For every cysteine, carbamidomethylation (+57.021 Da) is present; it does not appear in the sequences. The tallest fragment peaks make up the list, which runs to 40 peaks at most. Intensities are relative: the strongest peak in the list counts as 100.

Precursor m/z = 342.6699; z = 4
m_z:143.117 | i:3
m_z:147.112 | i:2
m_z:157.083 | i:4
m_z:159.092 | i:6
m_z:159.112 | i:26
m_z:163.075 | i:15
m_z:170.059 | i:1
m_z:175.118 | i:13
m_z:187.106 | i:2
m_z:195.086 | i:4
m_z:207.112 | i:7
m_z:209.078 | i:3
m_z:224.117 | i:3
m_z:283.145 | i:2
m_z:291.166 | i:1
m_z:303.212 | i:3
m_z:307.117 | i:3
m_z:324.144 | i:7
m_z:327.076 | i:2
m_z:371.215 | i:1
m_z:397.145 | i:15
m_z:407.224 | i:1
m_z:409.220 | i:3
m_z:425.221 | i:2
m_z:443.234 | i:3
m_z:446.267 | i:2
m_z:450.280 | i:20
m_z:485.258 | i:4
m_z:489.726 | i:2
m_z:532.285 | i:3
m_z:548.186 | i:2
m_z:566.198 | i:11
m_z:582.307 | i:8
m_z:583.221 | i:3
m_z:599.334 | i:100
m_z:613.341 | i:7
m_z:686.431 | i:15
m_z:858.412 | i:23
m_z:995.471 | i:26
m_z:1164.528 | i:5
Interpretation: SVWHGSDPNGRR, probability 0.90
PTMs: none
Chemical formula: C57H86N22O18
Intensity explained: 67%
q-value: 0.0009
From protein: Collagen alpha-1(XVIII) chain (COL18A1, P39060)
Location: 1689-1700
Taxon: Homo sapiens
Residues whose order the peaks leave open: S1-V2, G5-D7, P8-R11
Assignments:
imm. W 159.092
a2 159.112
y1 175.118
b2 187.106
int. HG 195.086
int. WH 324.144
y3-NH3 371.215
int. HGSD 397.145
int. PNGR 425.221
y4-NH3 485.258
y9-NH3++ 489.726
y5-NH3 582.307
y5 599.334
y8 858.412
y9 995.471
y10-NH3 1164.528

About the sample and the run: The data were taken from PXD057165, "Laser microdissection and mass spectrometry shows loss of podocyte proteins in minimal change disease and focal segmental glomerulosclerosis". The sample derives from Homo sapiens. Experimental condition: material: kidney glomeruli (laser-microdissected, FFPE biopsy); clinical group: membranous nephropathy. Proteins were cut into peptides with trypsin. Data were collected on Q Exactive.